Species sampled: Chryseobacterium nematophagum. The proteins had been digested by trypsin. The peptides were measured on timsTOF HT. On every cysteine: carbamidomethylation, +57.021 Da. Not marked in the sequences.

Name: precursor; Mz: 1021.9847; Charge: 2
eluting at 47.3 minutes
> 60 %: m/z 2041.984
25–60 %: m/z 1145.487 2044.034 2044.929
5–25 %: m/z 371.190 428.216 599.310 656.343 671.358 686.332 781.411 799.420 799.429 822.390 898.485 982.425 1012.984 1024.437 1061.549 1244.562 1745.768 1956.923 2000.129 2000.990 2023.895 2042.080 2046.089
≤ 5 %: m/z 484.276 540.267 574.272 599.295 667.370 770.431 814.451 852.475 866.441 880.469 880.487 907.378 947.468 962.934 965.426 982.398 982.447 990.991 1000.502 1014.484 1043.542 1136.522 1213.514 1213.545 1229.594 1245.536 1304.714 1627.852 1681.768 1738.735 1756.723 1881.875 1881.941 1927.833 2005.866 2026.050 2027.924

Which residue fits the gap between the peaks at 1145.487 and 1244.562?
Spacing 99.075 -> valine (V), residue mass 99.068.

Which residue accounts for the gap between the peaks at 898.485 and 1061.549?
The spacing comes out at 163.064. That corresponds to tyrosine (Y), residue mass 163.063.

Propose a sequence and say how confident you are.
* LQELDSLVYCPM[Oxidation]QFQR (confident)

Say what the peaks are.
371.190 -> b3 | 484.276 -> b4 | 599.310 -> b5 | 686.332 -> b6 | 781.411 -> b7-18 | 799.420 -> b7 | 822.390 -> y6 | 880.469 -> b8-18 | 898.485 -> b8 | 965.426 -> y15^2 | 982.425 -> y7 | 1012.984 -> precursor-18^2 | 1043.542 -> b9-18 | 1061.549 -> b9 | 1145.487 -> y8 | 1244.562 -> y9

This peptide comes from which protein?
MvdD family ATP-grasp ribosomal peptide maturase (D1631_08100, A0A3M7TF20), residues 193 to 208; number of other genes with the same peptide: 1.

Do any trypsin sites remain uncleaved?
No, none.

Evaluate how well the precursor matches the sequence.
Calculated m/z 1021.9873 implies an error of -2.6 ppm.